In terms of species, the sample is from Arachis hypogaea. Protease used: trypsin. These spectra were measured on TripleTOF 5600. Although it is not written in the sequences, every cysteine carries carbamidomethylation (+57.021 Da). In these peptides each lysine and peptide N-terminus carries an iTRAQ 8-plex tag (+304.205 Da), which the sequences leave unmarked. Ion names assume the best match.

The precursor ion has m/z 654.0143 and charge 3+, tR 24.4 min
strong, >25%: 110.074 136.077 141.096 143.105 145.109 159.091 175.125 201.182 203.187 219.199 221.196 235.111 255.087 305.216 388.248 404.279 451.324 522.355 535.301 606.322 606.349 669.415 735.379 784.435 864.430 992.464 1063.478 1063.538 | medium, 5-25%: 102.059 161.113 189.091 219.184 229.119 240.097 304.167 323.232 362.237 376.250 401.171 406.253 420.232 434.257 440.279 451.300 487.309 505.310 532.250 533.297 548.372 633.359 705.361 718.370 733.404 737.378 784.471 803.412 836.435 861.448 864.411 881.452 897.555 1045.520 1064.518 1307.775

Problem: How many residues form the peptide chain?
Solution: Its length is 12 residues.

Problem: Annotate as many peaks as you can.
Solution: y(1) +K at 451.32, y(2) +A at 522.36, y(3) +F at 669.42, y(4) +D at 784.44, b(1) +T at 406.25, b(2) +E at 535.30, b(3) +A at 606.35, b(4) +E at 735.38, b(5) +E at 864.43, b(7) +QA at 1063.54, b(7)-H2O at 1045.52

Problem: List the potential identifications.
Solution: {"TEAEEQALDFAK": 0.99}